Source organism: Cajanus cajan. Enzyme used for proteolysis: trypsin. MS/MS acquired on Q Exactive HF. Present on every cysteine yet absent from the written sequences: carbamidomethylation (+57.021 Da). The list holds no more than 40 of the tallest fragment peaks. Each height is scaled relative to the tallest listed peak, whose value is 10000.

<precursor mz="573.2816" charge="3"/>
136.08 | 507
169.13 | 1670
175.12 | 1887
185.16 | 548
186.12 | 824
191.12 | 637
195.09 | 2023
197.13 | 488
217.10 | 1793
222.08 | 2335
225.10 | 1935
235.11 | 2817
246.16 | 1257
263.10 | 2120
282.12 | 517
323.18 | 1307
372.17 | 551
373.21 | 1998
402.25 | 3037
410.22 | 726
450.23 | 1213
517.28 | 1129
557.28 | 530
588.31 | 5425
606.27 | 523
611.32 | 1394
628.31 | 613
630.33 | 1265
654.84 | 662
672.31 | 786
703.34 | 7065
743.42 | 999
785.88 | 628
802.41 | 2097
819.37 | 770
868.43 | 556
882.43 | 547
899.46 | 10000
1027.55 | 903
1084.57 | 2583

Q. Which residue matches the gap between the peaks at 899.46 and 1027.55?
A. Spacing 128.09 -> lysine (K), residue mass 128.09.

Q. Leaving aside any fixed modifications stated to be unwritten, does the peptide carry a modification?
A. None.

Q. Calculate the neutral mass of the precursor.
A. Evaluating 3 × (m/z − 1.00728) gives 1716.823 Da.

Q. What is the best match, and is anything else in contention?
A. FDFSHGKPVDADNLR, probability 99%

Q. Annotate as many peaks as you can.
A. y8+ (899.46), y6+ (703.34), y5+ (588.31), y3+ (402.25), a2+ (235.11), y10+ (1084.57), b2+ (263.10), y7+ (802.41), int(HG) (195.09), int(SH) (225.10), y1+ (175.12), int(PV-CO) (169.13), y11++ (611.32), int(HGK) (323.18), y8++ (450.23), y9+ (1027.55), int(GK) (186.12), int(SHGK) (410.22), y12++ (654.84), y14++ (785.88), int(FSH) (372.17), y8-NH3+ (882.43), int(SHG) (282.12), int(PV) (197.13)